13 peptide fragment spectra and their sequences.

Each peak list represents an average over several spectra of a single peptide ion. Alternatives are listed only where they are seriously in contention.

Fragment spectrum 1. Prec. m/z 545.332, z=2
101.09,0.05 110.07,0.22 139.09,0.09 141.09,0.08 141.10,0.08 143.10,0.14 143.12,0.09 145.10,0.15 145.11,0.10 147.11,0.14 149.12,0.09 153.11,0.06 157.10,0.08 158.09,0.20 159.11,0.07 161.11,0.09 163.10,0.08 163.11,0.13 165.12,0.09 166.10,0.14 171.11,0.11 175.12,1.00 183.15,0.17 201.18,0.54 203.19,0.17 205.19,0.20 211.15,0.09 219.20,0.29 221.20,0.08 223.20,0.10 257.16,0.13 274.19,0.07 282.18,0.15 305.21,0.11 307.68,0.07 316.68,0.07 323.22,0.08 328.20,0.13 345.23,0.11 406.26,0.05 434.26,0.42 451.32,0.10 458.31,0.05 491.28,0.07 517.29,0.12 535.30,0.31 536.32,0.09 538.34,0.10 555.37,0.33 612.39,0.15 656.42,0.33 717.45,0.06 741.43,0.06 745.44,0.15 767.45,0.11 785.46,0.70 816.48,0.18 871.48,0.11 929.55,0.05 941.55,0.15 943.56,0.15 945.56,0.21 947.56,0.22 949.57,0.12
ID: (itraq8)-ETPIAVR, 99%
Bond coverage: 6 of 6
Peak annotations: 175.12 [y1], 274.19 [y2], 345.23 [y3], 458.31 [y4], 555.37 [y5], 656.42 [y6], 434.26 [b1], 535.30 [b2], 745.44 [b4], 816.48 [b5], 158.09 [y1-17], 257.16 [y2-17], 328.20 [y3-17], 538.34 [y5-17], 517.29 [b2-18], 406.26 [a1], 717.45 [a4], 282.18 [internal PIA], 305.21 [intact tag]

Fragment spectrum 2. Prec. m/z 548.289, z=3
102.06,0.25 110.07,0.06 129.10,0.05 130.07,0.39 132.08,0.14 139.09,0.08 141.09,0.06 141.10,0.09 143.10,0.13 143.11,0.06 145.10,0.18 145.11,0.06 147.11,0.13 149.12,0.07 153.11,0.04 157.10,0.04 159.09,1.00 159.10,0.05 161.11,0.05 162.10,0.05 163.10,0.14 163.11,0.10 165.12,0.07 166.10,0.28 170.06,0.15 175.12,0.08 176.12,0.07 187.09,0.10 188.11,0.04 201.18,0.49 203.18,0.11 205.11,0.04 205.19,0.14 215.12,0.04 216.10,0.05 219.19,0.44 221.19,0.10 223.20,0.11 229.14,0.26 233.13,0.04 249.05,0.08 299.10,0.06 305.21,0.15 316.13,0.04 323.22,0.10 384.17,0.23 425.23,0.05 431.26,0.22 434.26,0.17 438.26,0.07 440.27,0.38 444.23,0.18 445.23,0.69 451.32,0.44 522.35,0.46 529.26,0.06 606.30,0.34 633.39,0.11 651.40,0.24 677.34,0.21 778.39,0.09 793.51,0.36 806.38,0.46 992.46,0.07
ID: (itraq8)-EGDAEWEAK(itraq8), 99%
Bond coverage: 7 of 8
Peak annotations: 451.32 [y1], 522.35 [y2], 651.40 [y3], 434.26 [b1], 606.30 [b3], 677.34 [b4], 806.38 [b5], 992.46 [b6], 633.39 [y3-18], 778.39 [a5], 102.06 [imm. E], 159.09 [imm. W], 305.21 [intact tag]

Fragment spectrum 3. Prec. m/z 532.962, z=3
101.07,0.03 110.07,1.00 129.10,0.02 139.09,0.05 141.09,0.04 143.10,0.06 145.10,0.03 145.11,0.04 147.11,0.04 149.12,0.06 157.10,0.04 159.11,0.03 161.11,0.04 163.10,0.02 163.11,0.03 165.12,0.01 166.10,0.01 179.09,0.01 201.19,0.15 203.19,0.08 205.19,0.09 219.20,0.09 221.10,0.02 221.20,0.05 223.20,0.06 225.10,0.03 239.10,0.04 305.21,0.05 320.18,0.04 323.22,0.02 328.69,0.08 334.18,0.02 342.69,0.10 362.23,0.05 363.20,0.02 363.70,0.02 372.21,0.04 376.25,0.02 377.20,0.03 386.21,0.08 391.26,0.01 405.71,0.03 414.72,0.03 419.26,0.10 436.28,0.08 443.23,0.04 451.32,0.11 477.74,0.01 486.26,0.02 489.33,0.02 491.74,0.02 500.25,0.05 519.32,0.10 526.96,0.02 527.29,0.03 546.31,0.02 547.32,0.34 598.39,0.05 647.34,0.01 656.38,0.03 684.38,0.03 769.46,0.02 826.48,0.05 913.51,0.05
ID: (itraq8)-GGQHSGGNFK(itraq8), 99%
Bond coverage: 9 of 9
Peak annotations: 451.32 [y1], 598.39 [y2], 769.46 [y4], 826.48 [y5], 913.51 [y6], 362.23 [b1], 419.26 [b2], 547.32 [b3], 684.38 [b4], 342.69 [b4^2], 386.21 [b5^2], 414.72 [b6^2], 443.23 [b7^2], 500.25 [b8^2], 334.18 [b4-17^2], 377.20 [b5-18^2], 405.71 [b6-18^2], 491.74 [b8-17^2], 391.26 [a2], 519.32 [a3], 656.38 [a4], 526.96 [parent-18^3], 527.29 [parent-17^3], 225.10 [internal HS], 101.07 [imm. Q], 110.07 [imm. H], 305.21 [intact tag]

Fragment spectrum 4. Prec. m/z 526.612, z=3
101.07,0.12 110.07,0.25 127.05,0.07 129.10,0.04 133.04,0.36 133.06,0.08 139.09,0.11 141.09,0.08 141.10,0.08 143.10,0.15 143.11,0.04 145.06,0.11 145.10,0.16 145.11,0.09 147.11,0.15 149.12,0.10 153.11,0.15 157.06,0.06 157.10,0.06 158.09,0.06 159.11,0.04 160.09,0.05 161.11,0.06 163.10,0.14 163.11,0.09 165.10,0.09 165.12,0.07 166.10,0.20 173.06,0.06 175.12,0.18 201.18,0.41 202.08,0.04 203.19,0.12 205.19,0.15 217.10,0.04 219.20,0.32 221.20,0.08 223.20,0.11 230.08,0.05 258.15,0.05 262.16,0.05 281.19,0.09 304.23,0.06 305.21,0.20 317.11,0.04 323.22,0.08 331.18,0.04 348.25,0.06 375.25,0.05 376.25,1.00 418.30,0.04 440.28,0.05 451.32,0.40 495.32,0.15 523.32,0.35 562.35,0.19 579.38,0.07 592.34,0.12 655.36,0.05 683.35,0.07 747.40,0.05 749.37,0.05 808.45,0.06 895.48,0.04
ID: (itraq8)-AFC(cam)SGGDQK(itraq8), 99%
Bond coverage: 6 of 8
Peak annotations: 451.32 [y1], 579.38 [y2], 808.45 [y5], 895.48 [y6], 376.25 [b1], 523.32 [b2], 683.35 [b3], 562.35 [y2-17], 348.25 [a1], 495.32 [a2], 655.36 [a3], 202.08 [internal SGG], 230.08 [internal GGD], 317.11 [internal SGGD], 101.07 [imm. Q], 133.04 [imm. C(cam)], 305.21 [intact tag]

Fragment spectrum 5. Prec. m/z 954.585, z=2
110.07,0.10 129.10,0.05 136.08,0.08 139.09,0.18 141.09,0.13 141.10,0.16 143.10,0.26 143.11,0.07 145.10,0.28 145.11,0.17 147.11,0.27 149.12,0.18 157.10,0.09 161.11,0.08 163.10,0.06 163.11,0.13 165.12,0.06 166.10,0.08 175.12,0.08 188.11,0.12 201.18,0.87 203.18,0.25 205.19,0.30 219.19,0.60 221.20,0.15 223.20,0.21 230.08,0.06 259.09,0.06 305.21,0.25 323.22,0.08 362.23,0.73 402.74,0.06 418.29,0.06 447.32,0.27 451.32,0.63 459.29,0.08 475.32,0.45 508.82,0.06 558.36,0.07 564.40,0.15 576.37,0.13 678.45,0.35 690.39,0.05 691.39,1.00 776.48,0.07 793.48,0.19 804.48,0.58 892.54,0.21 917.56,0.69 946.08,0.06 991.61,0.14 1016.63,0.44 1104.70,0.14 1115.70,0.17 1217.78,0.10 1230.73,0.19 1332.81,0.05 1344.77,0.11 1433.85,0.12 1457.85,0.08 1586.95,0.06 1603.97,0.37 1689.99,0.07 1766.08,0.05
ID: (itraq8)-GITDILVVDNLK(itraq8), 99%
Bond coverage: 11 of 11
Peak annotations: 451.32 [y1], 564.40 [y2], 678.45 [y3], 793.48 [y4], 892.54 [y5], 991.61 [y6], 1104.70 [y7], 1217.78 [y8], 1332.81 [y9], 1433.85 [y10], 362.23 [b1], 475.32 [b2], 576.37 [b3], 691.39 [b4], 804.48 [b5], 917.56 [b6], 1016.63 [b7], 1115.70 [b8], 1230.73 [b9], 1344.77 [b10], 1457.85 [b11], 558.36 [b3-18], 447.32 [a2], 776.48 [a5], 946.08 [parent-17^2], 230.08 [internal DN], 305.21 [intact tag]

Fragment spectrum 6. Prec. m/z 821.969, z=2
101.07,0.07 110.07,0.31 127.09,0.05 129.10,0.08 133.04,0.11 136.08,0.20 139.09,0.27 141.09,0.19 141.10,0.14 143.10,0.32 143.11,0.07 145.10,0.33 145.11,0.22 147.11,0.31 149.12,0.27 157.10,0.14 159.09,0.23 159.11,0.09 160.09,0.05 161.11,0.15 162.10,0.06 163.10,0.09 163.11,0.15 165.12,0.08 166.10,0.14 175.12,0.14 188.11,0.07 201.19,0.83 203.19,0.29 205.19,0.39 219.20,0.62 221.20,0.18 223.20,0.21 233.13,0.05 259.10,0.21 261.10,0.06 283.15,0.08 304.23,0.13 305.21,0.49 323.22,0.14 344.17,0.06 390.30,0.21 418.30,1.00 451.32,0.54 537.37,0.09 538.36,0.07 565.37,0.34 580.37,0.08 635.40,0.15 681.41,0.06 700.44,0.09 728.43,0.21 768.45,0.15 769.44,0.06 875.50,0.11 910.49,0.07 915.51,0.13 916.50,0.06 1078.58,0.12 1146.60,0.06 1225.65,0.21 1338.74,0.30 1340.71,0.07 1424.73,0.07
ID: (itraq8)-IFYFSTEK(itraq8), 99%
Bond coverage: 7 of 7
Peak annotations: 451.32 [y1], 580.37 [y2], 681.41 [y3], 768.45 [y4], 915.51 [y5], 1078.58 [y6], 1225.65 [y7], 418.30 [b1], 565.37 [b2], 728.43 [b3], 875.50 [b4], 390.30 [a1], 537.37 [a2], 700.44 [a3], 136.08 [imm. Y], 305.21 [intact tag], 769.44 [y4+i]

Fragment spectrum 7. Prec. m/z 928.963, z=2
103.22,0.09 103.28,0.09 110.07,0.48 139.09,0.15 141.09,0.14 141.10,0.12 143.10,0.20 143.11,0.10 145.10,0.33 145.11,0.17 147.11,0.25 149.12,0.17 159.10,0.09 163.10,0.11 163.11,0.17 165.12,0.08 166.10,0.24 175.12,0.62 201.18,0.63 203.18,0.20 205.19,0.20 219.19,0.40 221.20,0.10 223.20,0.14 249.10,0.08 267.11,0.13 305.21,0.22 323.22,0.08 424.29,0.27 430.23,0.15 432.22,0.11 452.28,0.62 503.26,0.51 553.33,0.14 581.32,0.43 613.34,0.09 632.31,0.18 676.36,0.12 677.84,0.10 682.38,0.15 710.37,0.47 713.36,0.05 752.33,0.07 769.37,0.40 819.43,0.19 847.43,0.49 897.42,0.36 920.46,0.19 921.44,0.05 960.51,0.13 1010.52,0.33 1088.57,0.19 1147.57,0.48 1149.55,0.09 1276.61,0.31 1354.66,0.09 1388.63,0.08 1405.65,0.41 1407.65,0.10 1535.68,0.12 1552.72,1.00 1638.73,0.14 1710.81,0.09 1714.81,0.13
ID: (itraq8)-FEEHLQHEAQER, 99%
Bond coverage: 10 of 11
Peak annotations: 175.12 [y1], 432.22 [y3], 503.26 [y4], 632.31 [y5], 769.37 [y6], 897.42 [y7], 1010.52 [y8], 1147.57 [y9], 1276.61 [y10], 1405.65 [y11], 452.28 [b1], 581.32 [b2], 710.37 [b3], 847.43 [b4], 960.51 [b5], 1088.57 [b6], 1354.66 [b8], 677.84 [b8^2], 713.36 [b9^2], 752.33 [y6-17], 1388.63 [y11-17], 424.29 [a1], 553.33 [a2], 682.38 [a3], 819.43 [a4], 920.46 [parent-17^2], 249.10 [internal EH-18], 267.11 [internal EH], 110.07 [imm. H], 305.21 [intact tag]

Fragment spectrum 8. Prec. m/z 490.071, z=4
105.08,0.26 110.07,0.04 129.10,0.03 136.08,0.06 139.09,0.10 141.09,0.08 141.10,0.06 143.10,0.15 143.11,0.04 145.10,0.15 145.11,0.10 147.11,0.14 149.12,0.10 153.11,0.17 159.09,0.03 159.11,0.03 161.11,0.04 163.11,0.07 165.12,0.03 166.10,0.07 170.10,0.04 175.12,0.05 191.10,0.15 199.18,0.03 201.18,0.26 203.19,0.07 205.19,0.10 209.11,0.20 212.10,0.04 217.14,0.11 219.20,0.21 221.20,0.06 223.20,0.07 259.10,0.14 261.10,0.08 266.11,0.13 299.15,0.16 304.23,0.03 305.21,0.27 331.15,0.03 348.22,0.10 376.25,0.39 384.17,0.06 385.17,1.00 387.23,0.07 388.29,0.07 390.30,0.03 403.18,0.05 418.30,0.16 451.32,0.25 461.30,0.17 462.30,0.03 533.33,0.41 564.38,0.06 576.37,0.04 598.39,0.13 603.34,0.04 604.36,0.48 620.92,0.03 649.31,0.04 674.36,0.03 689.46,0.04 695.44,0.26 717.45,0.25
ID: (itraq8)-IDAIIK(itraq8)PFK(itraq8), 99%
Bond coverage: 8 of 8
Peak annotations: 451.32 [y1], 598.39 [y2], 695.44 [y3], 348.22 [y3^2], 564.38 [y4^2], 620.92 [y5^2], 418.30 [b1], 533.33 [b2], 604.36 [b3], 717.45 [b4], 390.30 [a1], 576.37 [a3], 689.46 [a4], 305.21 [intact tag]

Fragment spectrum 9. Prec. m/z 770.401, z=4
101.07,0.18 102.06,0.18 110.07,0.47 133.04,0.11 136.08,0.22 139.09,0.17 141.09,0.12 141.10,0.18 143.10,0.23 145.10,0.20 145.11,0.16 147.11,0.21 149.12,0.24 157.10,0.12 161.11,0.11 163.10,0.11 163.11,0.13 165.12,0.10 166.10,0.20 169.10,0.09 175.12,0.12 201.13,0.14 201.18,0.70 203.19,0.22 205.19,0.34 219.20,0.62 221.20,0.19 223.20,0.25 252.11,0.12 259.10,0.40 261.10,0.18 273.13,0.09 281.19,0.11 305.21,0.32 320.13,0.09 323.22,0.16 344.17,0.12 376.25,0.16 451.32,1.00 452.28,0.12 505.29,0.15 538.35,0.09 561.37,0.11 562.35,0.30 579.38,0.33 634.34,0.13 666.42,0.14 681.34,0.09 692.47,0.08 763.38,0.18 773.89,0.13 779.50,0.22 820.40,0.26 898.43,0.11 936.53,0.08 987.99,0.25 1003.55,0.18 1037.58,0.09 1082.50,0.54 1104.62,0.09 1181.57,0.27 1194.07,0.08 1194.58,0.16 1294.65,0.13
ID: (itraq8)-AEEEGFDVILQTSHNPAEDLQK(itraq8), 99%
Bond coverage: 13 of 21
Peak annotations: 451.32 [y1], 579.38 [y2], 692.47 [y3], 936.53 [y5], 1104.62 [y7], 376.25 [b1], 505.29 [b2], 634.34 [b3], 763.38 [b4], 820.40 [b5], 1082.50 [b7], 1181.57 [b8], 1294.65 [b9], 987.99 [b15^2], 1194.07 [b19^2], 561.37 [y2-18], 562.35 [y2-17], 320.13 [internal GFD], 101.07 [imm. Q], 102.06 [imm. E], 110.07 [imm. H], 305.21 [intact tag], 1194.58 [b19^2+i]

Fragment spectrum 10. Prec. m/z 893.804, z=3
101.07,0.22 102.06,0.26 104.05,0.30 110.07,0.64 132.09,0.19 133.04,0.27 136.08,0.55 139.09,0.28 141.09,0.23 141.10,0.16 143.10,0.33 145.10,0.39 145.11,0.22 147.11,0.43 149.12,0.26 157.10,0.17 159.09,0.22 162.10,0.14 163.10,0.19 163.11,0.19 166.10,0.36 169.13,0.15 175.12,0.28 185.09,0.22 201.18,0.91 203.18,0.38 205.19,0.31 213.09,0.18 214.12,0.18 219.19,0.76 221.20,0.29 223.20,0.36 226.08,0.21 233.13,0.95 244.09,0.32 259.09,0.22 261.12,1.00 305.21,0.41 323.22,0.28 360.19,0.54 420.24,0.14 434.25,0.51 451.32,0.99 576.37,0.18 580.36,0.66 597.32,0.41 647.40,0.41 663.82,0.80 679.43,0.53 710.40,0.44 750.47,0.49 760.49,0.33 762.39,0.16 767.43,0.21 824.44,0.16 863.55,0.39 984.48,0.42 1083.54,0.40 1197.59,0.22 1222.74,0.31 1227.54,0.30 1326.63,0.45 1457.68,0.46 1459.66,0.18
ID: (itraq8)-EYLGGC(cam)VNEMPYVLAVEK(itraq8), 99%
Bond coverage: 15 of 17
Peak annotations: 451.32 [y1], 580.36 [y2], 679.43 [y3], 750.47 [y4], 863.55 [y5], 1222.74 [y8], 434.25 [b1], 597.32 [b2], 710.40 [b3], 767.43 [b4], 824.44 [b5], 984.48 [b6], 1083.54 [b7], 1197.59 [b8], 1326.63 [b9], 1457.68 [b10], 360.19 [internal PYV], 102.06 [imm. E], 104.05 [imm. M], 133.04 [imm. C(cam)], 136.08 [imm. Y], 305.21 [intact tag]

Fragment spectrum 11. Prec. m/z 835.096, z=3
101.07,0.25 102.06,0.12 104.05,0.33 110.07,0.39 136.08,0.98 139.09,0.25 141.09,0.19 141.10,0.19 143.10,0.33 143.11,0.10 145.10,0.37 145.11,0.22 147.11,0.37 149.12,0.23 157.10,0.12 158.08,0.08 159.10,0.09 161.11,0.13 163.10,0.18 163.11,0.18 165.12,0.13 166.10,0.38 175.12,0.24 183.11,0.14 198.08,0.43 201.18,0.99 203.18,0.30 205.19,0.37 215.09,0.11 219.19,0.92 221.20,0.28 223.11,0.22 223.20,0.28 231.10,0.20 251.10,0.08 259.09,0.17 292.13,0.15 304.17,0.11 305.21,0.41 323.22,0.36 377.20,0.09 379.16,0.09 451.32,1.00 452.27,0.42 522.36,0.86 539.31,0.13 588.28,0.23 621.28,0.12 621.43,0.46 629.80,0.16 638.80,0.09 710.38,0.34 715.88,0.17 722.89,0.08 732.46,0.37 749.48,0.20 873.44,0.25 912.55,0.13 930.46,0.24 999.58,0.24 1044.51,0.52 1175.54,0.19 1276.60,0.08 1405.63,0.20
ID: (itraq8)-FSGNYGNMTEVSYQVAK(itraq8), 99%
Bond coverage: 14 of 16
Peak annotations: 451.32 [y1], 522.36 [y2], 621.43 [y3], 749.48 [y4], 912.55 [y5], 999.58 [y6], 539.31 [b2], 710.38 [b4], 873.44 [b5], 930.46 [b6], 1044.51 [b7], 1175.54 [b8], 1276.60 [b9], 1405.63 [b10], 732.46 [y4-17], 379.16 [internal SYQ], 101.07 [imm. Q], 102.06 [imm. E], 104.05 [imm. M], 136.08 [imm. Y], 305.21 [intact tag]

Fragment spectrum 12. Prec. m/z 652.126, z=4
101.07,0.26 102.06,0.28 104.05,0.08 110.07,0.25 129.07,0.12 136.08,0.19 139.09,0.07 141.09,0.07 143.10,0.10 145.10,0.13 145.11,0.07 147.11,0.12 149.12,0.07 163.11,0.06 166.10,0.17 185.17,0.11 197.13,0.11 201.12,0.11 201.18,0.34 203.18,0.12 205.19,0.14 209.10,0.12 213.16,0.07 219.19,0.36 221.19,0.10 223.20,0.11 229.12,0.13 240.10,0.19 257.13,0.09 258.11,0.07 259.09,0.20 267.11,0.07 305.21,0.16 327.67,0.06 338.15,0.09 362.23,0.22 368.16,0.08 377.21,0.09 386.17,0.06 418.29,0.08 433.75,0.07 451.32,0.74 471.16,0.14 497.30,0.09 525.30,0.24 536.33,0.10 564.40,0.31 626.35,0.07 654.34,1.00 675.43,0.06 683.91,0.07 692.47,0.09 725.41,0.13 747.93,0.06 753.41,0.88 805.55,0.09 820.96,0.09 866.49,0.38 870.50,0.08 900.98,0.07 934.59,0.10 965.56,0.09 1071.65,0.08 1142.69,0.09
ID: (itraq8)-GYEVIVEQQIAHELQLK(itraq8), 99%
Bond coverage: 12 of 16
Peak annotations: 451.32 [y1], 564.40 [y2], 805.55 [y4], 934.59 [y5], 1071.65 [y6], 536.33 [y6^2], 1142.69 [y7], 820.96 [y11^2], 870.50 [y12^2], 362.23 [b1], 525.30 [b2], 654.34 [b3], 753.41 [b4], 866.49 [b5], 965.56 [b6], 900.98 [b13^2], 675.43 [y3-17], 747.93 [y10-17^2], 497.30 [a2], 626.35 [a3], 725.41 [a4], 185.17 [internal VI-28], 201.12 [internal EV-28], 209.10 [internal AH], 213.16 [internal VI], 229.12 [internal EV], 240.10 [internal EQ-18], 257.13 [internal QQ], 258.11 [internal EQ], 267.11 [internal HE], 338.15 [internal AHE], 368.16 [internal EQQ-18], 386.17 [internal EQQ], 101.07 [imm. Q], 102.06 [imm. E], 110.07 [imm. H], 136.08 [imm. Y], 305.21 [intact tag]

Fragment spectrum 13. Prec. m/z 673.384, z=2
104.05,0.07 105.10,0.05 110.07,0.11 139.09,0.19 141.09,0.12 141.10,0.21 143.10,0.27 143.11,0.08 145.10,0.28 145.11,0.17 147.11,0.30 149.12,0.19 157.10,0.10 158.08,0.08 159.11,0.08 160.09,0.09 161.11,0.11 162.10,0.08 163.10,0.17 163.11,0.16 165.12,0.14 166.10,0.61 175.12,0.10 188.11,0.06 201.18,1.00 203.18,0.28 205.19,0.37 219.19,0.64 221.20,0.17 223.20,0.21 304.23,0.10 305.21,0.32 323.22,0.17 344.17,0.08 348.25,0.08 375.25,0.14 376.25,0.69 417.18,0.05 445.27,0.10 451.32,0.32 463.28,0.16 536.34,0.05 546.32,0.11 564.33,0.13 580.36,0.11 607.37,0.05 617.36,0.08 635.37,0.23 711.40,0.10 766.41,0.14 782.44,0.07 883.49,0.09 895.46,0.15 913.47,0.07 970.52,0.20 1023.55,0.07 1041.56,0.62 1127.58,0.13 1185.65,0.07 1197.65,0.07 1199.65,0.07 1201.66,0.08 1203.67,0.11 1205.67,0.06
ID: (itraq8)-ASTAMEK(itraq8), 99%
Bond coverage: 6 of 6
Peak annotations: 451.32 [y1], 580.36 [y2], 711.40 [y3], 782.44 [y4], 883.49 [y5], 970.52 [y6], 376.25 [b1], 463.28 [b2], 564.33 [b3], 635.37 [b4], 766.41 [b5], 895.46 [b6], 445.27 [b2-18], 546.32 [b3-18], 617.36 [b4-18], 348.25 [a1], 536.34 [a3], 607.37 [a4], 104.05 [imm. M], 305.21 [intact tag]

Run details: Sample organism: Escherichia coli. Fragmentation = HCD.